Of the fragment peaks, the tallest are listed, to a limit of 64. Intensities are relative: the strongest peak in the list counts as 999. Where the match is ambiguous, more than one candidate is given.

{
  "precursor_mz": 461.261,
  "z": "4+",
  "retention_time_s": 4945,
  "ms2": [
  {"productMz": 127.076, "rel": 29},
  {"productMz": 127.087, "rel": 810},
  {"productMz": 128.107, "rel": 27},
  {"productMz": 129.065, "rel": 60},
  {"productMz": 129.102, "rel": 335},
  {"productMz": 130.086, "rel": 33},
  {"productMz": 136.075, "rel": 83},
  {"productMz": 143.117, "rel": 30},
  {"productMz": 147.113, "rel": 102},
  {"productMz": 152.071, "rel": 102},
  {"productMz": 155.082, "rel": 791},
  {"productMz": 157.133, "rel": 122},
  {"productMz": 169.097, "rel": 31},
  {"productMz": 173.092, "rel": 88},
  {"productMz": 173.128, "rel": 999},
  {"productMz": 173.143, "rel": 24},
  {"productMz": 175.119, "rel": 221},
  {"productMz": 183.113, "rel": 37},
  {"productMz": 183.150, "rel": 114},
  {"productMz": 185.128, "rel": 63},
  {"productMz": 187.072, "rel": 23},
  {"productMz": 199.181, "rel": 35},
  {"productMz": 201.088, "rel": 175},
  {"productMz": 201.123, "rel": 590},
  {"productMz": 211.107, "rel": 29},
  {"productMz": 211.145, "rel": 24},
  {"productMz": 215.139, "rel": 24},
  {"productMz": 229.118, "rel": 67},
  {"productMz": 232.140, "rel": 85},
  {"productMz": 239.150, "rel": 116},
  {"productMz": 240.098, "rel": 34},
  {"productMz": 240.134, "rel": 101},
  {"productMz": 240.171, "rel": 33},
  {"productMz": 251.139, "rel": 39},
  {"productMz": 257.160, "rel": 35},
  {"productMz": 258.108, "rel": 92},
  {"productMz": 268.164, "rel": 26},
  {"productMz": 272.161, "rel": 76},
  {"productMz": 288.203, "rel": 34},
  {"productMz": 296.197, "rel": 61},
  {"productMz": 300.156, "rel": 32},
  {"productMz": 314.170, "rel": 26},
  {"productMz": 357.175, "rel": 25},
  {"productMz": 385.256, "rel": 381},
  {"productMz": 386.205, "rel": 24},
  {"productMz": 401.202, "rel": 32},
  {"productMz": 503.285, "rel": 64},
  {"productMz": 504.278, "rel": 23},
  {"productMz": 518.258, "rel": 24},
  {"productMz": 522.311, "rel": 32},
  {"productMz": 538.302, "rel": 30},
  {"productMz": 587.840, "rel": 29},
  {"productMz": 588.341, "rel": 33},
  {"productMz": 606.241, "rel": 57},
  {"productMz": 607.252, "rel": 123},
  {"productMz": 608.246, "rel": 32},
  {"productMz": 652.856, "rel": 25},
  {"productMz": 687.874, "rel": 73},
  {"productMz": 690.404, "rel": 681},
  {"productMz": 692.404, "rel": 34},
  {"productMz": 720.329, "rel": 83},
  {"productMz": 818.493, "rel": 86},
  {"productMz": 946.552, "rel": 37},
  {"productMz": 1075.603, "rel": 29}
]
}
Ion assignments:
y1 +R: 175.119
y2 +L: 288.203
y3 +P: 385.256
y4 +H: 522.311
y6 +PA: 690.404
y7 +K: 818.493
y8 +Q: 946.552
y9 +E: 1075.603
y9++: 538.302
y10++ +V: 587.840
y12++ +AE: 687.874
b2 +GP: 155.082
b3 +L: 268.164
a2: 127.087
a3: 240.171
LA-CO internal: 157.133
PA internal: 169.097
AE-CO internal: 173.092
LS-CO internal: 173.128
LS-H2O internal: 183.113
PL-CO internal: 183.150
LA internal: 185.128
AE internal: 201.088
LS internal: 201.123
EV-H2O internal: 211.107
PL internal: 211.145
EV internal: 229.118
EQ-H2O internal: 240.098
QK internal: 257.160
EQ internal: 258.108
SLA internal: 272.161
AEV internal: 300.156
LAE internal: 314.170
VEQ internal: 357.175
EQK internal: 386.205
SLAE internal: 401.202
y10++ 13C: 588.341
Peptide candidates:
1. GPLSLAEVEQKPAHPLR (confidence 99%)
Modified residues: none; Chemical formula: C82H136N24O24; Calculated monoisotopic mass: 1841.0159 Da; Measured neutral mass: 1841.015 Da; Specificity: one end was not made by the enzyme; Order not fixed by the main ion series: G1-P2, S4-L5, A6-E7, P12-A13

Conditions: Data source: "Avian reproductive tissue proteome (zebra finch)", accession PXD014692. Origin (species): Taeniopygia guttata. Experimental condition: run type: fraction series; extract: RIPA buffer protein extract, SDS-PAGE in-gel tryptic digest. The digestion used trypsin. The peptide ions were fragmented by HCD; the mass spectrometer was Q Exactive.